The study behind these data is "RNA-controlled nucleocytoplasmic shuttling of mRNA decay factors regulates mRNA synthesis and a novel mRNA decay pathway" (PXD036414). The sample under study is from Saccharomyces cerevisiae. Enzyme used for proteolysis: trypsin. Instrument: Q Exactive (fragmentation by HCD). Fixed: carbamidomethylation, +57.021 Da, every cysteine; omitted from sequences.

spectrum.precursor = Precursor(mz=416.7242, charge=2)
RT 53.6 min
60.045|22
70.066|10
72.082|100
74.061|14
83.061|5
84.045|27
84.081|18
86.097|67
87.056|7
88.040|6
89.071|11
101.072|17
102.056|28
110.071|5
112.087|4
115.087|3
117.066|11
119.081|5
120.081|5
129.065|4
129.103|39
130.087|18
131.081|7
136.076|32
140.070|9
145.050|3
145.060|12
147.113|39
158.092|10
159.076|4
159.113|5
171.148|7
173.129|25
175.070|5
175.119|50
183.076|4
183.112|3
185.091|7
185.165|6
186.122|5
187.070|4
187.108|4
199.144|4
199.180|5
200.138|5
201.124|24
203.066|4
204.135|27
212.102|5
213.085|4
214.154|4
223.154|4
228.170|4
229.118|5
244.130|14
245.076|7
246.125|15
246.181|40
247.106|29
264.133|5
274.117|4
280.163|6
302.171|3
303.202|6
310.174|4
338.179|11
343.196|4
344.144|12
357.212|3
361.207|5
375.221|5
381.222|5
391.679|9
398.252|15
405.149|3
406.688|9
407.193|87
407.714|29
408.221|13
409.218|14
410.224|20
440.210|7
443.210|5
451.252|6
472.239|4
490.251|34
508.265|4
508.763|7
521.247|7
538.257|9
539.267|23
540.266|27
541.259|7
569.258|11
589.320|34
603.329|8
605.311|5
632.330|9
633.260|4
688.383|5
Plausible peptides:
- QTLDEVK: weak, 45%
- SGVVEDVK: very weak, 35%
- anything else: very weak, 20%
More than one peptide fits the precursor and some of the fragments.
Fragment ions, assuming the first: 72.08 imm. V, 74.06 imm. T, 84.05 imm. E-H2O, 84.08 imm. K-NH3, 86.10 imm. L/I, 88.04 imm. D, 101.07 a1, 102.06 imm. E, 129.10 y1-H2O, 130.09 y1-NH3, 147.11 y1, 212.10 b2-H2O, 213.09 b2-NH3, 228.17 y2-H2O, 246.18 y2, 302.17 y5++, 343.20 b3, 344.14 int(DEV), 357.21 y3-H2O, 375.22 y3, 407.71 parent-H2O++, 440.21 b4-H2O, 472.24 y4-H2O, 490.25 y4, 569.26 b5-H2O, 603.33 y5